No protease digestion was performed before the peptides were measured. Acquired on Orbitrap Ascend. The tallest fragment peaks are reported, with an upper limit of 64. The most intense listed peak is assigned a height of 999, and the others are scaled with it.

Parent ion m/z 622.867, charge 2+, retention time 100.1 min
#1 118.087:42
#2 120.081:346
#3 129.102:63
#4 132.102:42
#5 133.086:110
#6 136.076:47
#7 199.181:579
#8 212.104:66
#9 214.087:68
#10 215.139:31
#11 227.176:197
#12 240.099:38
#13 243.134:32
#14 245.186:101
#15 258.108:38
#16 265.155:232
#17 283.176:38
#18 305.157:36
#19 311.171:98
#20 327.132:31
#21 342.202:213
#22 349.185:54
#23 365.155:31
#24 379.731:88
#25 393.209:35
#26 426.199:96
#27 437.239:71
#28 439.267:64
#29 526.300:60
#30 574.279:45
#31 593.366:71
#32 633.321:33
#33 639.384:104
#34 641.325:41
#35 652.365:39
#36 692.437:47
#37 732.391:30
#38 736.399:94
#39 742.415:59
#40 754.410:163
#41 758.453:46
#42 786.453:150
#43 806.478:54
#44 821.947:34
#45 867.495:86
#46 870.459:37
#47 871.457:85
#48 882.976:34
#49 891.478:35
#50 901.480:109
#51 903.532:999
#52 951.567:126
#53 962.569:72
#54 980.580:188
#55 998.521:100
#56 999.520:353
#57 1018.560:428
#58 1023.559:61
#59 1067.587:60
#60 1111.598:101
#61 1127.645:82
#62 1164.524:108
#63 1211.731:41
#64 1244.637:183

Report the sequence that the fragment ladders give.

The 2+ precursor at m/z 622.867 corresponds to a neutral mass of 1243.719 Da.

y fragments, read from the C-terminus, starting with one water and one proton (19.018):
y1 118.087: +99.069 = V
y2 265.155: +147.068 = F
y? 593.366: +328.211 = a stretch of undetermined residues
y? 692.437: +99.071 = V
y? 806.478: +114.041 = N
y? 903.532: +97.054 = P
y? 1018.560: +115.028 = D
Interval from the last y ion to the full peptide (MH+): 226.17 = perhaps L/I + L/I

b ladder, starting at 1.007 for a proton, read from the N-terminus:
b2 227.176: +226.169 = perhaps L/I + L/I
b3 342.202: +115.026 = D
b? 652.365: +310.163 = a stretch of undetermined residues
b? 867.495: +215.130 = a mass that would fit K + S
b? 980.580: +113.085 = L/I
b? 1127.645: +147.065 = F
Difference between MH+ less water and the last b ion: 99.07 = V

Partial sequence: [226.169]DPNV[215.130]LFV. L is written for L/I.

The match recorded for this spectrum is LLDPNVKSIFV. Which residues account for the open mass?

LL accounts for the 226.169 gap (calc. 226.168).
KS accounts for the 215.130 gap (calc. 215.127).
The whole peptide comes to 1243.718 Da, against 1243.719 measured.

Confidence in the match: high
Assignments: 118.087 y1, 265.155 y2, 593.366 y5, 692.437 y6, 806.478 y7, 903.532 y8, 1018.560 y9, 227.176 b2, 342.202 b3, 652.365 b6, 867.495 b8, 980.580 b9, 1127.645 b10, 962.569 b9-H2O, 199.181 a2, 212.104 internal PN, 311.171 internal PNV, 327.132 internal DPN, 426.199 internal DPNV, 439.267 internal PNVK, 526.300 internal PNVKS, 639.384 internal PNVKSI, 120.081 imm(F)